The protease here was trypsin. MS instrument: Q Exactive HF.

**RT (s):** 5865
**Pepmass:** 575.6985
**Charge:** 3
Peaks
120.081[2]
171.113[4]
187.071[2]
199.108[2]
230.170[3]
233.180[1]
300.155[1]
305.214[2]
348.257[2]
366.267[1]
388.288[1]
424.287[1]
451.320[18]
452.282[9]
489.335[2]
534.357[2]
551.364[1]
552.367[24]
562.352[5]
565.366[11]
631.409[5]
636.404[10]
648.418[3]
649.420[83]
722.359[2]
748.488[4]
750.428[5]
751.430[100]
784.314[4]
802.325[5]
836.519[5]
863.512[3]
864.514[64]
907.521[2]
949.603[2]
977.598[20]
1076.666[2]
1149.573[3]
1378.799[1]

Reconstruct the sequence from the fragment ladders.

The precursor at m/z 575.6985 with charge 3+ has a neutral mass of 1724.074 Da.

y ladder (C-terminus first), start = water + proton (19.018):
y1 451.320: +432.302 = K(+304.21)
y2 552.367: +101.047 = T
y3 649.420: +97.053 = P
y4 748.488: +99.068 = V
Last y ion to MH+: 976.59 = a stretch that the mass alone does not identify

From a start of one proton (1.007), the b ions read from the N-terminal end:
b1 452.282: +451.275 = F with the terminal +304.21
b2 565.366: +113.084 = L/I
b3 636.404: +71.038 = A
b4 751.430: +115.026 = D
b5 864.514: +113.084 = L/I
b6 977.598: +113.084 = L/I
b7 1076.666: +99.068 = V
Subtract the last b ion from the whole peptide (MH+, less water): 630.40 = a stretch that the mass alone does not identify

The peptide assignment is (tmtpro)-FLADLLVPTK(tmtpro), for which the calculated mass is 1724.073 Da. Telling L from I takes more than these masses.

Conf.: 99%
Fragment matches:
751.430,b4
649.420,y3
864.514,b5
552.367,y2
977.598,b6
451.320,y1
565.366,b2
636.404,b3
452.282,b1
836.519,a5
631.409,y3-H2O
748.488,y4
171.113,int(PT-CO)
305.214,cleaved tag
1076.666,b7
949.603,a6
187.071,int(AD)
199.108,int(PT)
120.081,Imm-F
534.357,y2-H2O
300.155,int(LAD)
424.287,a1